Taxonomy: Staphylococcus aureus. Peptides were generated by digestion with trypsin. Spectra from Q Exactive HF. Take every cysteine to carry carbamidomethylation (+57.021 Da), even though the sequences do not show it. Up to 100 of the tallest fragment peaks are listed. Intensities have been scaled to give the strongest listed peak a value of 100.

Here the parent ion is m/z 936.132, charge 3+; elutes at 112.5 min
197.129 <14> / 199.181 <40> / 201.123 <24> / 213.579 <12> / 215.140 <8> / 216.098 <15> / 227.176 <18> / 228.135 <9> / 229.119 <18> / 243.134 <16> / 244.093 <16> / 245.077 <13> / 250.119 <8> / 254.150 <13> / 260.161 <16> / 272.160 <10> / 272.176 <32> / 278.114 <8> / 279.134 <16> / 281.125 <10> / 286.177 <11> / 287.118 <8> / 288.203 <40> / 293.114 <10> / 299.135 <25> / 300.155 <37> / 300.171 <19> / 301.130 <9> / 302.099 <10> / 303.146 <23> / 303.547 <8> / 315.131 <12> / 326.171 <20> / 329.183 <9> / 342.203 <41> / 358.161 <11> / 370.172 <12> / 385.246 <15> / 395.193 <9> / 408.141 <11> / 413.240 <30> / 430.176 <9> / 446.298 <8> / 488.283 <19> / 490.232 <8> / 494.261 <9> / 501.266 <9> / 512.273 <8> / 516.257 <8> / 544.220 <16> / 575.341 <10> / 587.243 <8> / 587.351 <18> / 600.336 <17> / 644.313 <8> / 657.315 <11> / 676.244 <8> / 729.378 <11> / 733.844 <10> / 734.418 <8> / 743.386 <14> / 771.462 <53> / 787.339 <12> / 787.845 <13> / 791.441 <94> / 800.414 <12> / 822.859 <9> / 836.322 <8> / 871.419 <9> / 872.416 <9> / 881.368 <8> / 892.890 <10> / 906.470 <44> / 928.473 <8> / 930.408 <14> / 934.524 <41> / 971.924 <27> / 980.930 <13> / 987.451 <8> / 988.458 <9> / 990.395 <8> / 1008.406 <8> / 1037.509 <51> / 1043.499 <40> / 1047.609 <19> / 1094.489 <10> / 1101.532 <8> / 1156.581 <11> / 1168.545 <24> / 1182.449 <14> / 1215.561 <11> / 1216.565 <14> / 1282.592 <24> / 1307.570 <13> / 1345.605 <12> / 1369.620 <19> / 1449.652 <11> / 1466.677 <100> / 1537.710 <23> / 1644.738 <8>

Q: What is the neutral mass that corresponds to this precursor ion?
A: The neutral mass is 2805.374 Da, from (m/z − 1.00728) × 3.

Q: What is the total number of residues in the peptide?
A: Residues: 27.

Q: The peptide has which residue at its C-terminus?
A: The residue is arginine (R).

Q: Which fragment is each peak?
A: 288.203 = y2, 488.283 = y4, 587.351 = y5, 734.418 = y6, 791.441 = y7, 906.470 = y8, 1037.509 = y9, 1168.545 = y10, 1282.592 = y11, 1369.620 = y12, 1466.677 = y13, 733.844 = y13(2+), 1537.710 = y14, 286.177 = b3, 501.266 = b5, 600.336 = b6, 729.378 = b7, 800.414 = b8, 928.473 = b10, 1043.499 = b11, 1156.581 = b12, 1449.652 = y13-NH3, 244.093 = int(GAD), 254.150 = int(AIS-H2O), 272.160 = int(AIS), 281.125 = int(PSN-H2O), 299.135 = int(PSN), 300.155 = int(VEA), 315.131 = int(AGAD), 329.183 = int(ISQ), 342.203 = int(DII), 370.172 = int(APSN), 413.240 = int(ADII), 430.176 = int(PSNM), 676.244 = int(PSNMMD)

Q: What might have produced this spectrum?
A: TAISQVEAGADIIAPSNMMDGFVAEIR (confidence 0.98)

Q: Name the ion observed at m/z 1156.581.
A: The peak at m/z 1156.581 belongs to b12, i.e. the first 12 residues (TAISQVEAGADI), charge 1+.

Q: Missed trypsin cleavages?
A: Missed cleavages: none.